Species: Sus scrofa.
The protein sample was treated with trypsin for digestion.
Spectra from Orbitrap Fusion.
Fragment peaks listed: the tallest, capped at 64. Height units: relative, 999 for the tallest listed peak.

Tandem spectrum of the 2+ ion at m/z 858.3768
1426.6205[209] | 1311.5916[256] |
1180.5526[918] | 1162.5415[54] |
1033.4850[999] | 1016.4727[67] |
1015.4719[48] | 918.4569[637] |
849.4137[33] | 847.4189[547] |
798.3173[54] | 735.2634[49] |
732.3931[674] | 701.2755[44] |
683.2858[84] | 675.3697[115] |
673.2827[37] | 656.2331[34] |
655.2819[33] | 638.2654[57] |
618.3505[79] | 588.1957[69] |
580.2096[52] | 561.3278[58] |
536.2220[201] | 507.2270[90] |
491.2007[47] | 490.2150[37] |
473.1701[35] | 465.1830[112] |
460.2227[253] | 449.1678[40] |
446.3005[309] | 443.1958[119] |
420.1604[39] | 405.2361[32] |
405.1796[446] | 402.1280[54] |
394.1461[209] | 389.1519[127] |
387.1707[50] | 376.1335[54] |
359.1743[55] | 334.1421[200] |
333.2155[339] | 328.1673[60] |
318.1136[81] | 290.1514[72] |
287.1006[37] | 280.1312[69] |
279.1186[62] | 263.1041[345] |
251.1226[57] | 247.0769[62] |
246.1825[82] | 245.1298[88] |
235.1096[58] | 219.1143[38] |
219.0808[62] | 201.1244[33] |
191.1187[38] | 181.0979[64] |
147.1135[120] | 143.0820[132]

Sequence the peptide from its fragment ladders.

For precursor m/z 858.3768 and charge 2+: neutral mass 1714.739 Da.

Series: y; read from: C-terminus; start: water plus a proton (19.018):
y1 147.1135: +128.0957 = K
y2 246.1825: +99.0690 = V
y3 333.2155: +87.0330 = S
y4 446.3005: +113.0850 = L/I
y5 561.3278: +115.0273 = D
y6 618.3505: +57.0227 = G
y7 675.3697: +57.0192 = G
y8 732.3931: +57.0234 = G
y9 847.4189: +115.0258 = D
y10 918.4569: +71.0380 = A
y11 1033.4850: +115.0281 = D
y12 1180.5526: +147.0676 = F
y13 1311.5916: +131.0390 = M
y14 1426.6205: +115.0289 = D
Intact peptide (MH+) less the final y ion: 289.13 = tentatively C(+58.01) + K, order unknown

b ions read from the N-terminal end; the starting point is a proton (1.007):
b2 143.0820: +142.0747 = a mass that would fit A + A
b3 290.1514: +147.0694 = F
b4 405.1796: +115.0282 = D
b5 536.2220: +131.0424 = M
b6 683.2858: +147.0638 = F
b7 798.3173: +115.0315 = D

From these steps alone: [gap 142.0747]FDMFDADGGGDLSVK. I and L are not distinguished.

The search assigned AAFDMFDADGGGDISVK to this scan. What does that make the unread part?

142.0747 = AA (calculated 142.074)
Whole peptide: calculated 1714.751 Da, measured 1714.739.

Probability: 90%
Explained peaks:
m/z 143.0820: b2
m/z 147.1135: y1
m/z 191.1187: int(AF-CO)
m/z 201.1244: int(IS)
m/z 219.0808: int(DM-CO)
m/z 219.1143: int(AF)
m/z 235.1096: int(FD-CO)
m/z 246.1825: y2
m/z 247.0769: int(DM)
m/z 251.1226: int(MF-CO)
m/z 263.1041: int(FD)
m/z 279.1186: int(MF)
m/z 287.1006: int(DGGG)
m/z 290.1514: b3
m/z 333.2155: y3
m/z 334.1421: int(AFD)
m/z 387.1707: b4-H2O
m/z 394.1461: int(FDM)
m/z 405.1796: b4
m/z 446.3005: y4
m/z 449.1678: int(FDAD)
m/z 465.1830: int(AFDM)
m/z 536.2220: b5
m/z 561.3278: y5
m/z 618.3505: y6
m/z 675.3697: y7
m/z 683.2858: b6
m/z 732.3931: y8
m/z 798.3173: b7
m/z 847.4189: y9
m/z 918.4569: y10
m/z 1015.4719: y11-H2O
m/z 1033.4850: y11
m/z 1162.5415: y12-H2O
m/z 1180.5526: y12
m/z 1311.5916: y13
m/z 1426.6205: y14